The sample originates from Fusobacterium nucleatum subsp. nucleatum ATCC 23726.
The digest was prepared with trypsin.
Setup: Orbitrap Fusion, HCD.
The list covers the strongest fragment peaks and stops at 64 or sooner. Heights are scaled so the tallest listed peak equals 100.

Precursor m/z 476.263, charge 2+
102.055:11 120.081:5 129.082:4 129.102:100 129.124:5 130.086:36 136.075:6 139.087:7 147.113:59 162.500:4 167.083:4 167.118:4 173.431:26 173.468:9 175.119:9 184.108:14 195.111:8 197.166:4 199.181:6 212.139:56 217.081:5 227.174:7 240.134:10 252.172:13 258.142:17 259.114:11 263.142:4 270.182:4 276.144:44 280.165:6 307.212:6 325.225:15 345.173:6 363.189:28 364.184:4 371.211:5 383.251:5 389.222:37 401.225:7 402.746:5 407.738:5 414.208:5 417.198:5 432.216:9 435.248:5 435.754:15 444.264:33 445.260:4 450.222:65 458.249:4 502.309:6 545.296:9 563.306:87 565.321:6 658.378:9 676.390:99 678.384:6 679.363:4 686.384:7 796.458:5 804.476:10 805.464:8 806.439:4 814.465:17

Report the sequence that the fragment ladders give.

The 2+ precursor at m/z 476.263 corresponds to a neutral mass of 950.511 Da.

y ladder as read from the C-terminus, with water plus a proton (19.018) as the base:
y1 147.113: +128.095 = K
y3 363.189: +216.076 = a gap consistent with D + T, or E + S
y4 450.222: +87.033 = S
y5 563.306: +113.084 = L/I
y6 676.390: +113.084 = L/I
y7 804.476: +128.086 = K
What is left from the last y ion to MH+: 147.04 = M(+15.99)

The b series is read from the N-terminus and starts from a proton (1.007):
b(n) 389.222: +388.215 = an open gap
b(n) 502.309: +113.087 = L/I

Reading, N- to C-terminus: M(ox)KLLS[216.076 Da]K (unresolved stretches are given as masses). Read L as L or I.

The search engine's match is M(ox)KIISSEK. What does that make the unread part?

216.076 = SE (calculated 216.075)
The whole peptide comes to 950.511 Da, against 950.511 measured.

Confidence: secure
Annotated peaks:
129.102: y1-H2O
676.390: y6
563.306: y5
450.222: y4
147.113: y1
212.139: b2-CH4SO
389.222: b3
130.086: y1-NH3
444.264: precursor-CH4SO²⁺
363.189: y3
258.142: y2-H2O
325.225: b3-CH4SO
259.114: b2-NH3
102.055: imm. E
804.476: y7
658.378: y6-H2O
432.216: y4-H2O
545.296: y5-H2O
227.174: internal II
502.309: b4
199.181: internal II-CO
345.173: y3-H2O
217.081: internal SE
402.746: y7²⁺
371.211: b3-H2O
417.198: internal ISSE